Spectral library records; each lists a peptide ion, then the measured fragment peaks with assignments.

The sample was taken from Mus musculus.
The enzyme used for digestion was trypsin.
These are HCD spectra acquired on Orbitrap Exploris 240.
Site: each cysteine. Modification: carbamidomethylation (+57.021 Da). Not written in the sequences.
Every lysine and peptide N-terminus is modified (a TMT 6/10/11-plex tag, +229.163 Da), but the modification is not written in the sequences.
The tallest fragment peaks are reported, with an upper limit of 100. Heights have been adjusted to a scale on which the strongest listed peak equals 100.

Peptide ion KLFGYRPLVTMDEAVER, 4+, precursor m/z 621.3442
110.070 ... 20
112.085 ... 16 = imm(R-NH3)
115.085 ... 11
116.069 ... 14
120.079 ... 8 = imm(F)
136.041 ... 6
136.074 ... 49 = imm(Y)
155.079 ... 6
158.090 ... 12 = y1-NH3
175.116 ... 96 = y1
183.146 ... 13 = internal PL-CO
201.084 ... 6 = internal EA
201.120 ... 6 = internal VT
211.140 ... 10 = internal PL
228.106 ... 7
230.166 ... 41 = tag ion
248.177 ... 17
269.120 ... 12
280.216 ... 27
287.131 ... 13 = y2-NH3
294.213 ... 24 = b1++
304.157 ... 15 = y2
316.109 ... 8 = internal DEA
336.757 ... 10
350.755 ... 7 = b2++
376.270 ... 20
403.223 ... 9 = y3
408.587 ... 10 = b6+++
424.288 ... 16 = b3++
426.931 ... 6
435.262 ... 12
452.798 ... 29 = b4++
469.299 ... 8
469.635 ... 12
474.259 ... 36 = y4
478.633 ... 6 = b8+++
502.323 ... 16
520.331 ... 12
533.817 ... 11
534.331 ... 13 = b5++
536.340 ... 11
542.842 ... 15
543.325 ... 9
545.336 ... 10 = b10+++
545.669 ... 14 = b10+++ isotope
579.683 ... 6
585.290 ... 8 = y5-H2O
587.418 ... 6 = b1
589.352 ... 8
589.867 ... 22
591.366 ... 13
592.340 ... 12
603.300 ... 72 = y5
603.364 ... 7
603.864 ... 100 = b6-NH3++
612.376 ... 6 = b6++
627.357 ... 83 = b12+++
652.392 ... 11 = b7-NH3++
656.406 ... 19
661.039 ... 21
663.378 ... 13
670.371 ... 41 = b13+++
683.363 ... 10
683.864 ... 10
694.049 ... 17 = b14+++
694.932 ... 11
708.930 ... 32 = b8-NH3++
717.444 ... 8 = b8++
718.324 ... 35 = y6
746.415 ... 6
751.734 ... 8
766.976 ... 6 = b9++
770.078 ... 8 = b16+++
775.414 ... 17
775.747 ... 75
817.499 ... 11 = b10++
818.397 ... 10 = y14++
819.437 ... 24
849.363 ... 27 = y7
861.469 ... 7
861.971 ... 16
873.461 ... 6
890.470 ... 25
891.929 ... 17 = y15++
926.491 ... 8
927.494 ... 9
940.531 ... 42 = b12++
948.474 ... 8 = y16++
948.973 ... 15 = y16++ isotope
950.408 ... 46 = y8
962.010 ... 12
991.053 ... 10
1005.052 ... 25 = b13++
1040.571 ... 10 = b14++
1041.071 ... 18 = b14++ isotope
1049.471 ... 24 = y9
1083.555 ... 8
1084.052 ... 13
1084.555 ... 21
1259.608 ... 36 = y11
Confidence: 99%

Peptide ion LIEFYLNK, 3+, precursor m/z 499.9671
119.047 ... 6
120.079 ... 36 = imm(F)
120.083 ... 1
136.074 ... 95 = imm(Y)
136.078 ... 1
157.123 ... 2
176.157 ... 1
183.110 ... 1
184.094 ... 3
193.138 ... 3
211.104 ... 1
216.141 ... 2
230.166 ... 24 = tag ion
230.175 ... 1
247.125 ... 2
249.156 ... 5
283.139 ... 1
301.239 ... 1
313.238 ... 2
315.254 ... 6 = a1
329.233 ... 3
330.265 ... 1
343.249 ... 20 = b1
376.270 ... 20 = y1
386.255 ... 2
428.337 ... 4 = a2
455.348 ... 1
456.331 ... 22 = b2
472.300 ... 1 = y2-H2O
473.284 ... 9 = y2-NH3
476.299 ... 8
489.308 ... 2
490.311 ... 66 = y2
557.377 ... 12 = a3
584.366 ... 3
585.371 ... 100 = b3
603.393 ... 26 = y3
611.366 ... 2
639.359 ... 5
686.432 ... 2
704.442 ... 20 = a4
714.427 ... 1 = b4-H2O
724.446 ... 1
731.436 ... 1
732.436 ... 59 = b4
766.453 ... 4 = y4
867.503 ... 10 = a5
877.483 ... 1 = b5-H2O
895.497 ... 10 = b5
Confidence: 99%

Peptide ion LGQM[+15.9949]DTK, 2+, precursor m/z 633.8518
110.070 ... 4
173.147 ... 1
175.116 ... 2
175.154 ... 2
188.157 ... 2
228.101 ... 1
230.166 ... 28 = tag ion
248.177 ... 3
294.115 ... 1
315.254 ... 8 = a1
343.249 ... 8 = b1
376.270 ... 8 = y1
400.270 ... 5 = b2
431.275 ... 2
443.311 ... 2
460.291 ... 1 = y2-NH3
477.316 ... 20 = y2
485.284 ... 1
500.332 ... 8 = a3
528.326 ... 7 = b3
559.326 ... 14
565.841 ... 3
566.335 ... 2
566.815 ... 1
579.839 ... 2
592.341 ... 6 = y3
593.337 ... 2
601.852 ... 100 = precursor-CH4SO++
611.363 ... 2 = b4-CH4SO
618.322 ... 1
626.338 ... 6
628.388 ... 1
647.346 ... 1
672.376 ... 6
675.377 ... 7 = y4-CH4SO
726.386 ... 13 = b5-CH4SO
790.387 ... 1 = b5
803.433 ... 2 = y5-CH4SO
827.430 ... 2 = b6-CH4SO
845.443 ... 4
860.453 ... 15 = y6-CH4SO
888.447 ... 1
924.450 ... 2 = y6
973.534 ... 6
1027.547 ... 4
1030.562 ... 2
1044.573 ... 19
1047.580 ... 13
1093.554 ... 1
1108.569 ... 3
Confidence: 99%

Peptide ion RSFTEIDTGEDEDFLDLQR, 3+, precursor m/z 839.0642
110.070 ... 24
117.104 ... 8
120.079 ... 41 = imm(F)
123.820 ... 9
148.090 ... 9
159.089 ... 45
171.442 ... 9
175.116 ... 24 = y1
180.704 ... 9
188.157 ... 11
191.383 ... 9
192.202 ... 8
199.104 ... 11
212.099 ... 16
228.102 ... 24
230.167 ... 62 = tag ion
248.177 ... 17
286.147 ... 16 = y2-NH3
316.341 ... 9
326.141 ... 16
338.699 ... 9
376.269 ... 65
411.731 ... 16
416.254 ... 46 = y3
425.730 ... 45 = b5++
433.290 ... 18
435.983 ... 9
438.766 ... 10
443.238 ... 15
475.336 ... 21
490.780 ... 11
505.798 ... 29
519.794 ... 25
520.297 ... 44
531.279 ... 26 = y4
539.781 ... 63 = b7++
579.332 ... 23
579.832 ... 45
583.620 ... 9
585.326 ... 28
585.828 ... 32
586.329 ... 43
589.377 ... 19
590.304 ... 15 = b8++
593.327 ... 20
593.830 ... 86
618.815 ... 13 = b9++
642.863 ... 16
643.362 ... 47
643.864 ... 49
654.399 ... 15
683.835 ... 13
686.389 ... 9
693.889 ... 17
703.420 ... 16
704.378 ... 14 = b4-NH3
707.380 ... 43
707.881 ... 85
708.383 ... 88
735.418 ... 12
740.848 ... 20 = b11++
758.404 ... 9
787.422 ... 11
791.427 ... 40 = y6
800.469 ... 92
801.472 ... 100
803.380 ... 11
813.129 ... 9
822.456 ... 11 = a5
833.422 ... 11 = b5-NH3
849.448 ... 8
850.453 ... 17 = b5
862.880 ... 13 = b13++
863.382 ... 17 = b13++ isotope
876.522 ... 10
906.450 ... 16 = y7
909.766 ... 9
915.555 ... 11
1013.517 ... 12
1035.495 ... 25 = y8
1078.559 ... 16 = b7
1112.578 ... 10
1149.663 ... 11
1150.521 ... 18 = y9
1170.640 ... 18
1186.650 ... 15
1314.263 ... 10
1336.592 ... 10 = y11
1413.755 ... 16
1414.766 ... 16
1415.765 ... 20
1437.614 ... 16 = y12
1445.715 ... 11
1552.650 ... 11 = y13
Confidence: 99%